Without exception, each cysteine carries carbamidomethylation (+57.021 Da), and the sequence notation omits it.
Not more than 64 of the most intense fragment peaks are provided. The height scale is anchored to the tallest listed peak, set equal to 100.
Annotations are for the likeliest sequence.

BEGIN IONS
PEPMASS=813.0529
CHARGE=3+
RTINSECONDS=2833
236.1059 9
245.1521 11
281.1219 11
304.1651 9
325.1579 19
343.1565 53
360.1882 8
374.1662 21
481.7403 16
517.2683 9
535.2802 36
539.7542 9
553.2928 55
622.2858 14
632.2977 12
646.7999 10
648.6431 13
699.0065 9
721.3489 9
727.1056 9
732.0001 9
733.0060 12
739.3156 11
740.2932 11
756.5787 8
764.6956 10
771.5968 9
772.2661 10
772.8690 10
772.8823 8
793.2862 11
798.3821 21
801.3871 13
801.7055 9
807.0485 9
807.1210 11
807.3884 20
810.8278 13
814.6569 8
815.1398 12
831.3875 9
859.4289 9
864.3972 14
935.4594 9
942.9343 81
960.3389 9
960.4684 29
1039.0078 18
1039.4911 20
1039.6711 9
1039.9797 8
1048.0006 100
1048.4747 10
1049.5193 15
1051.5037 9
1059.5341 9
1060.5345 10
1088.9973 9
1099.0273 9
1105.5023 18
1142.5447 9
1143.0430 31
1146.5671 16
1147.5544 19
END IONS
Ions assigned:
y18++ 1048.00
y16++ 942.93
b6+ 553.29
b4+ 343.16
b6-H2O+ 535.28
y8+ 960.47
p-H2O+++ isotope 807.39
y18-NH3++ 1039.49
b11+ 1105.50
y10+ 1146.57
y9+ isotope 1060.53
p-H2O+++ 807.05
y9+ 1059.53
y7+ 859.43
Candidate peptides: {"GPSTPLPEDPNWSVTEFHTTPK": "90%"}
Modified residues: none
Elemental formula: C110H161N27O36
Error: -9.4 ppm
Share of listed intensity explained: 44%
Bond coverage: 7 of 21
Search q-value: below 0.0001

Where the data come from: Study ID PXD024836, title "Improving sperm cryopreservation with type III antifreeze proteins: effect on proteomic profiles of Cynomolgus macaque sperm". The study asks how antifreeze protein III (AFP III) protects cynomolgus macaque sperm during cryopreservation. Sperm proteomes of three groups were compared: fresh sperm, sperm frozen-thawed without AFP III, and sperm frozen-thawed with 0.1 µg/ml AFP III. Sample details: organism: Macaca fascicularis; material: sperm. Proteins were subjected to digestion with trypsin. Instrument used: timsTOF Pro.